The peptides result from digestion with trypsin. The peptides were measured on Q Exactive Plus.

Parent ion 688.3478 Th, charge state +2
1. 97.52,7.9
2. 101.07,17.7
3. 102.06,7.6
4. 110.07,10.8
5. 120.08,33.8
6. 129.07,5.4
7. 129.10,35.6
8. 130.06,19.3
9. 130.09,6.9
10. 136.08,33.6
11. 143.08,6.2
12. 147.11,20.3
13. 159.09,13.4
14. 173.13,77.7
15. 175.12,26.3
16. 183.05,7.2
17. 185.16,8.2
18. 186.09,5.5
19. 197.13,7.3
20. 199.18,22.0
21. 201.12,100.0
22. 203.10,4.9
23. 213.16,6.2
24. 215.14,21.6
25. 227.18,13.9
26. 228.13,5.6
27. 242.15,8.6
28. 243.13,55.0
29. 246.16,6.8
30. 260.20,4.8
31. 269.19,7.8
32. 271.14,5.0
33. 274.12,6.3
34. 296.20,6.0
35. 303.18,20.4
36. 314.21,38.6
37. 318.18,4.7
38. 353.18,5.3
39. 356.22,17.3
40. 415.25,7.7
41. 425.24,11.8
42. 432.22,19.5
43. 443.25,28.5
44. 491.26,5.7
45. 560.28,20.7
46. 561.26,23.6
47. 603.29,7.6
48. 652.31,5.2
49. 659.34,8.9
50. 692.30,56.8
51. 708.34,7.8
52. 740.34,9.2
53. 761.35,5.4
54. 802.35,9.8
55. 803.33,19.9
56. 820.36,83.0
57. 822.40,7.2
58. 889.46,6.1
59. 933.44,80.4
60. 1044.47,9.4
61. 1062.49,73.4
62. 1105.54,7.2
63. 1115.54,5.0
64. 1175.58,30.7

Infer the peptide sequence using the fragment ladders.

Precursor record: m/z 688.3478 | charge 2+ | neutral mass 1374.681 Da.

y series read C-terminus first; origin at water plus a proton (19.018):
y1 175.12: +156.10 = R
y2 303.18: +128.06 = Q
y3 432.22: +129.04 = E
y4 561.26: +129.04 = E
y5 692.30: +131.04 = M
y6 820.36: +128.06 = Q
y7 933.44: +113.08 = L/I
y8 1062.49: +129.05 = E
y9 1175.58: +113.09 = L/I
The last y ion falls 200.11 short of MH+, which corresponds to a gap, perhaps L/I + S, or T + V

With a proton (1.007) as the starting point, the b ladder from the N-terminus reads:
b2 201.12: +200.11 = a gap, perhaps L/I + S, or T + V
b3 314.21: +113.09 = L/I
b4 443.25: +129.04 = E

Together the steps give [gap 200.11]LELQMEEQR, with each open stretch written as its mass. I and L are not distinguished.

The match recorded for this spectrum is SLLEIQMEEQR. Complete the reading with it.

200.11: SL, 200.116 by calculation
Calculated mass 1374.681 Da; observed 1374.681 Da.

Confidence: 99%
Ion assignments: {"imm(Q)": 101.07, "imm(E)": 102.06, "a2": 173.13, "y1": 175.12, "internal LL-CO": 199.18, "b2": 201.12, "internal LE-CO": 215.14, "internal LL": 227.18, "internal IQ": 242.15, "internal LE": 243.13, "b3-H2O": 296.20, "y2": 303.18, "b3": 314.21, "internal LLE": 356.22, "a4": 415.25, "b4-H2O": 425.24, "y3": 432.22, "b4": 443.25, "y4": 561.26, "y5": 692.30, "y6-H2O": 802.35, "y6-NH3": 803.33, "y6": 820.36, "y7": 933.44, "y8-H2O": 1044.47, "y8": 1062.49, "y9": 1175.58}